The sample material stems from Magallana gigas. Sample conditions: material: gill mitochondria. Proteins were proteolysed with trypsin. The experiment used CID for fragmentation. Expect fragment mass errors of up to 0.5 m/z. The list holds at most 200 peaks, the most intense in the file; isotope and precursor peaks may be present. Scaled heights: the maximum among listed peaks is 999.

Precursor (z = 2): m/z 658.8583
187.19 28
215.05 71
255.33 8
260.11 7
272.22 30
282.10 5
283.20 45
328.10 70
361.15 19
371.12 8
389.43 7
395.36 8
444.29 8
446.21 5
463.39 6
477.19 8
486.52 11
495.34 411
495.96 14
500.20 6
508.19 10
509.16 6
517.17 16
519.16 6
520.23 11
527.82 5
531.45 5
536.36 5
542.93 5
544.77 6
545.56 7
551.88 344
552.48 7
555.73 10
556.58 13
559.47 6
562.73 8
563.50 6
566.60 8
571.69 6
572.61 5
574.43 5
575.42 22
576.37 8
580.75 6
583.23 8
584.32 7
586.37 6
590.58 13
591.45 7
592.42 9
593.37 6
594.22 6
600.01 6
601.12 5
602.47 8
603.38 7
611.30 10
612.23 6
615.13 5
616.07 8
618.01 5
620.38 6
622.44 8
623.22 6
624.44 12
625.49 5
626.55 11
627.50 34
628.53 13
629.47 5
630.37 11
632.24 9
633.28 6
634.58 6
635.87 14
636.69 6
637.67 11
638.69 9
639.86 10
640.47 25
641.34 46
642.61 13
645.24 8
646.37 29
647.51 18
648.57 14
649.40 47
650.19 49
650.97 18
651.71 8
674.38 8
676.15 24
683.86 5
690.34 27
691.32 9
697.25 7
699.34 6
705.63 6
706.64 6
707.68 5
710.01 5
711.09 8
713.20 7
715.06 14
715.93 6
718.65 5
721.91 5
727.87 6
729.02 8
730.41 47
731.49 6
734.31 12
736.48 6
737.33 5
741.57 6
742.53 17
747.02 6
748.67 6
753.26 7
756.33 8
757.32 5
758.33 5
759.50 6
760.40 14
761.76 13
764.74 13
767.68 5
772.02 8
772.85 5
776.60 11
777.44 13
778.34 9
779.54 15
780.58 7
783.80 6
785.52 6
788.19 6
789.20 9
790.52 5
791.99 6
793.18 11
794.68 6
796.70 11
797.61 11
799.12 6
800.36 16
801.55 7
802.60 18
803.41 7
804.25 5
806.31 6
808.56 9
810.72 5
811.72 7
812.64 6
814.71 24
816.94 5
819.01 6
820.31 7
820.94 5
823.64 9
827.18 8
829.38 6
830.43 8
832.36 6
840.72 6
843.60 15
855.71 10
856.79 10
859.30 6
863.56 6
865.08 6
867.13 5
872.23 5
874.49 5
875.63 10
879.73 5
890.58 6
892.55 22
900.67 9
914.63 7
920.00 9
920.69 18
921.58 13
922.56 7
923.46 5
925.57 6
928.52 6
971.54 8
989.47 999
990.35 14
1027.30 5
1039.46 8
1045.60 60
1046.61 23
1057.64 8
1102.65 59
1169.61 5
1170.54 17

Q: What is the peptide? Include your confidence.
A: TLIPDM(ox)IQELK (secure)

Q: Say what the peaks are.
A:
mz,ion
187.19,a2
215.05,b2
328.10,b3
495.34,y8^2
551.88,y9^2
892.55,y7
989.47,y8
990.35,y8 iso1
1102.65,y9

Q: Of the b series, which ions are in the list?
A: b2 and b3.

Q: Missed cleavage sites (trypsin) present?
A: Count: 0.